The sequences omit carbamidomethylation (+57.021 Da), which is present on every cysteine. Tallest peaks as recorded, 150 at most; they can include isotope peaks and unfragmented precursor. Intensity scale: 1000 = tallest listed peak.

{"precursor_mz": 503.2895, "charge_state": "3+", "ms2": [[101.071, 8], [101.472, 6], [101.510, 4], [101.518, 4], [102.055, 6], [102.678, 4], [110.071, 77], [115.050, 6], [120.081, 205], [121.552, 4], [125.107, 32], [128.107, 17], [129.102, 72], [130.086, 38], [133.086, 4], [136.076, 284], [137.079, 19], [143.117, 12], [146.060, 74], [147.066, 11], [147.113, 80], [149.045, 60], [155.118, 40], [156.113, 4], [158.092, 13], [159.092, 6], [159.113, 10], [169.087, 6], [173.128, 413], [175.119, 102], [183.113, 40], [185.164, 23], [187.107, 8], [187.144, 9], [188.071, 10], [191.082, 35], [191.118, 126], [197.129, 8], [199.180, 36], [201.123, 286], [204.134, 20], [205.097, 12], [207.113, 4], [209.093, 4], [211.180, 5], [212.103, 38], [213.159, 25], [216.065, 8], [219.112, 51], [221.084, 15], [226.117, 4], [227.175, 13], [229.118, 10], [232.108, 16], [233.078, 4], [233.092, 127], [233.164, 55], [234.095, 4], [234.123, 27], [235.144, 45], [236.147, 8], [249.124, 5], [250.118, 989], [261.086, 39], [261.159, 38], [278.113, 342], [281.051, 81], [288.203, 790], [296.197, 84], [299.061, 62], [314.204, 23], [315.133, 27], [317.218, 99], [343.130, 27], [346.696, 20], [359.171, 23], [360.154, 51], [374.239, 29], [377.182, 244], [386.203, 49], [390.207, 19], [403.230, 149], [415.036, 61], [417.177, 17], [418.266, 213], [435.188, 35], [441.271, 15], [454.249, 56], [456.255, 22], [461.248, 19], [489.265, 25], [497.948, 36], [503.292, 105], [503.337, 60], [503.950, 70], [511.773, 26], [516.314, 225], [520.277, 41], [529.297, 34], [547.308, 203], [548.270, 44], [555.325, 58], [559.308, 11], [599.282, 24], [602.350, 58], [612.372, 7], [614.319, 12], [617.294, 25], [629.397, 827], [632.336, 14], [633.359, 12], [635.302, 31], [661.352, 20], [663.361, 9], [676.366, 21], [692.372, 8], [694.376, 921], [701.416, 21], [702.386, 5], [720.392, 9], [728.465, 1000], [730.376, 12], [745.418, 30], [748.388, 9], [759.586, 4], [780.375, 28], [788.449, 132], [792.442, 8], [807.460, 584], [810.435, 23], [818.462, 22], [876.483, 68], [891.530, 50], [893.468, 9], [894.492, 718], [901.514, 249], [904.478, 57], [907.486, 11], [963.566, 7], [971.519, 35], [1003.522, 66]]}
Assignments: [(147.113, "y1 +K"), (204.134, "y2 +G"), (317.218, "y3 +I"), (159.113, "y3^2"), (374.239, "y4 +G"), (489.265, "y5 +D"), (602.350, "y6 +L"), (701.416, "y7 +V"), (788.449, "y8 +S"), (129.102, "y1-H2O"), (130.086, "y1-NH3"), (187.107, "y2-NH3"), (559.308, "b10-NH3^2"), (503.292, "p^3"), (120.081, "immonium F")]
Rank 1: FVVRAFSVLDGIGK
Estimated probability: 85%
Other candidates: none
Modified residues: none
Share of listed intensity explained: 7%
Cleavages seen: 8 of 13
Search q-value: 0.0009
Peptide ends: one end was not made by the enzyme
Residues the ladder does not order: F1-F6

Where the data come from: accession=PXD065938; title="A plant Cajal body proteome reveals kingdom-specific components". The specimen is from Nicotiana benthamiana. Cleaved with trypsin. The software merged each recognised isotope cluster into one peak at charge 1.